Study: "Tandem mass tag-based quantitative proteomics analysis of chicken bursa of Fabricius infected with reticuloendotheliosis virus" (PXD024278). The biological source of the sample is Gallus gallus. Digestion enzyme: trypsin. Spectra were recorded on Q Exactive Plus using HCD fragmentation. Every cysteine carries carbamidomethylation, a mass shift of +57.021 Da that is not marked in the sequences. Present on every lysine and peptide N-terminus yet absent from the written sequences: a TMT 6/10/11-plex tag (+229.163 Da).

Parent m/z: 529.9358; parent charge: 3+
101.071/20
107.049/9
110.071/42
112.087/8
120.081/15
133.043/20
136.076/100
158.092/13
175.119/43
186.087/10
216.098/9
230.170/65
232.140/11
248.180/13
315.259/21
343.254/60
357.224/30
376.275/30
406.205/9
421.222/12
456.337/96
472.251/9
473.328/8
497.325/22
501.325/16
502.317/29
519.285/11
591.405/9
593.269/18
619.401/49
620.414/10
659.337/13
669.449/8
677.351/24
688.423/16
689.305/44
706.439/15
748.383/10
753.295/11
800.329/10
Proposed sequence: ILYSQCGDVM(+15.99)R selected as M+1
How sure: probable, 90%
Alternatives: none close
Modified residues: oxidation on M10; Formula: C64[13C]4H112N17[15N]O21S2; Calculated monoisotopic mass: 1585.7795 Da; Cleavages seen: 8 of 10; Stretches of unproven order: G7-D8, V9-M10
Ion assignments: y1 = 175.12, y3 = 421.22, y5 = 593.27, y6 = 753.30, b1 = 343.25, b2 = 456.34, b3 = 619.40, b4 = 706.44, y1-NH3 = 158.09, y3-CH4SO = 357.22, y4-CH4SO = 472.25, y6-CH4SO = 689.31, b4-H2O = 688.42, a1 = 315.26, a3 = 591.41, int SQ = 216.10, imm(Q) = 101.07, imm(R-NH3) = 112.09, imm(C(cam)) = 133.04, imm(Y) = 136.08, cleaved tag = 230.17